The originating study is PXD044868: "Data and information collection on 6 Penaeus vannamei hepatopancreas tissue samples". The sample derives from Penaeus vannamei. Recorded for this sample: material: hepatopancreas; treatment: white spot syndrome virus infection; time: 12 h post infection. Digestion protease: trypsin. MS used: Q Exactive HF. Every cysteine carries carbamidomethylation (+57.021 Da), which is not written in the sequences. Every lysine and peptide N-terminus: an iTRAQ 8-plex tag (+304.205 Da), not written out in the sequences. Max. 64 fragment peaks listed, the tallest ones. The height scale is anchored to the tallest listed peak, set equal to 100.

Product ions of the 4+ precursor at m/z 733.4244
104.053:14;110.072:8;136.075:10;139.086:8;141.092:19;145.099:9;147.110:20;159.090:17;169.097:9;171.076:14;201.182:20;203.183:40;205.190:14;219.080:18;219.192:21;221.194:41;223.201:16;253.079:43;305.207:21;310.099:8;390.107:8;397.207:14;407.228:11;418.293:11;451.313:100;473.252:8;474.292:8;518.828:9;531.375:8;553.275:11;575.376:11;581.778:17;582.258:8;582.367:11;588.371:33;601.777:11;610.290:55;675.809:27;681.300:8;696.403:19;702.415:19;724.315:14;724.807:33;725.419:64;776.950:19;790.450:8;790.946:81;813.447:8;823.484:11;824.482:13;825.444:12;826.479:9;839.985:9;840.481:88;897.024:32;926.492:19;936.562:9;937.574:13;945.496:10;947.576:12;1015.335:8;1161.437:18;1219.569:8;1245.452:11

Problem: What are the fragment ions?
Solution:
mz,ion
451.313,y1 +K
696.403,y3 +NM
825.444,y4 +E
926.492,y5 +T
518.828,b4(2+)
575.376,b5(2+) +L
725.419,b9(2+)
790.946,b10(2+) +M
840.481,b11(2+) +V
897.024,b12(2+) +I
104.053,immonium M

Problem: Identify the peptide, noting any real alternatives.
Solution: AKEVLGGEGMVILVTENMK (prob. 99%)

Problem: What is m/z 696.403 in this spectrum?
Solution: The peak at m/z 696.403 belongs to y3, i.e. the last 3 residues (NMK), charge 1+.

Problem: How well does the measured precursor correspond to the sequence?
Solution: Against the calculated m/z of 733.4260, the error is -2.2 ppm.

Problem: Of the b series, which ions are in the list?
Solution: b4, b5, b9, b10, b11 and b12.

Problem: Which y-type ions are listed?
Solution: y1, y3, y4 and y5.